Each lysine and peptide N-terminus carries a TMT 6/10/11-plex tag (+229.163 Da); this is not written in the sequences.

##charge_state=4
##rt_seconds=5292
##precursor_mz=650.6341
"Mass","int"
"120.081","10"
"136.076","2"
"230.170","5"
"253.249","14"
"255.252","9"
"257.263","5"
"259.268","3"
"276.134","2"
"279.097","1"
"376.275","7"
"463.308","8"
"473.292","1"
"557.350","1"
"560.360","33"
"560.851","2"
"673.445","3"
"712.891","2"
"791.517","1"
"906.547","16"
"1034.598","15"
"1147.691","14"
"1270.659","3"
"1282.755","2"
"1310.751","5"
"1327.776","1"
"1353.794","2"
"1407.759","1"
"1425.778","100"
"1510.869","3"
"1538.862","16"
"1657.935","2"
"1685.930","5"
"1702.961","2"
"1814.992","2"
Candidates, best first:
1) GFKDQIYDIFQLLPSK	confident
Molecular formula: C115[13C]12H198N23[15N]3O31; Calculated monoisotopic mass: 2598.5030 Da; Precursor mass error: +1.7 ppm; Intensity explained: 84%; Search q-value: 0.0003; Precursor neutral mass: 2598.507 Da
Fragment matches:
* 120.08 = imm(F)
* 136.08 = imm(Y)
* 230.17 = tag ion
* 276.13 = internal FQ
* 279.10 = internal YD
* 376.28 = y1
* 463.31 = y2
* 473.29 = internal KD
* 560.36 = y3
* 673.45 = y4
* 791.52 = b3
* 906.55 = b4
* 1034.60 = b5
* 1147.69 = b6
* 1282.76 = a7
* 1310.75 = b7
* 1407.76 = b8-H2O
* 1425.78 = b8
* 1510.87 = a9
* 1538.86 = b9
* 1657.94 = a10
* 1685.93 = b10

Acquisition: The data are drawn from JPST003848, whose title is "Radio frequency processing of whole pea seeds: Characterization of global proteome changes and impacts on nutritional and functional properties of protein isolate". Derived from Lathyrus oleraceus subsp. oleraceus. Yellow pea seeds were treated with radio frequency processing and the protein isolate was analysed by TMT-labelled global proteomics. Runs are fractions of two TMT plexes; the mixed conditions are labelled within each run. Sample details: material: seed protein isolate. The proteins had been digested by trypsin. The mass spectrometer was Q Exactive.